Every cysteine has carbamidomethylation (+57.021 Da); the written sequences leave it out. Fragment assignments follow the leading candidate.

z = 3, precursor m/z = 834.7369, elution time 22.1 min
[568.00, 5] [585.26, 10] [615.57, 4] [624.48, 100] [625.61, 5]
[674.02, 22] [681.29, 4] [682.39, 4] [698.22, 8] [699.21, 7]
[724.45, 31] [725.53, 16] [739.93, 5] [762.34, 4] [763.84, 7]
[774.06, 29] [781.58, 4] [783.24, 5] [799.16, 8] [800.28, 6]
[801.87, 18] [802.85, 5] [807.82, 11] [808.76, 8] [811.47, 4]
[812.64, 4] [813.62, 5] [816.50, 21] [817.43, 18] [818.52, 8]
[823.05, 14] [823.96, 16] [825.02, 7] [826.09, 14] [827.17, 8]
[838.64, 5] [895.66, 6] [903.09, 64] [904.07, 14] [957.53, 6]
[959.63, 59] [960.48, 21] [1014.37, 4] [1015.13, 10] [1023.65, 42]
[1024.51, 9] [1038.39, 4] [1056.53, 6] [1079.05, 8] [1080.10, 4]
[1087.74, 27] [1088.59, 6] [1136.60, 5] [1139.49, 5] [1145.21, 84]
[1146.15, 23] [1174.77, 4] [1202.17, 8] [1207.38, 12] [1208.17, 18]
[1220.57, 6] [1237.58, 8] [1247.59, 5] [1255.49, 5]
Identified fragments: y7 (762.34), y12 (1247.59), y12 2+ (624.48), y13 2+ +V (674.02), y14 2+ +T (724.45), y15 2+ +V (774.06), y16 2+ +E (838.64), y17 2+ +E (903.09), y18 2+ +L (959.63), y19 2+ +Q (1023.65), y20 2+ +Q (1087.74), y21 2+ +D (1145.21), y22 2+ +N (1202.17), y22 3+ (801.87), b5 (585.26), b6 +L (698.22), b11 (1255.49), b6-NH3 (681.29), b10-NH3 (1139.49)
Interpretation: VNDQQLEEVTVPSEGDREATGTK
Probability correct: 99%
Calculated monoisotopic mass: 2501.1882 Da; Share of listed intensity explained: 57%; Bond coverage: 12 of 22; Protein match: A-kinase anchoring protein 12 (AKAP12, A0A3Q2H659); Protein positions: 1611-1633; Species: Equus caballus; Neutral mass: 2501.189 Da; Residues whose order the peaks leave open: P12-D16, R17-K23

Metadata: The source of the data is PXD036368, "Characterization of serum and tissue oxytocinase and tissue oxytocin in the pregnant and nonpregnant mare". organism=Equus caballus. Enzyme: trypsin. Spectra were acquired on Orbitrap Fusion. Fragment tolerance: 0.5 m/z.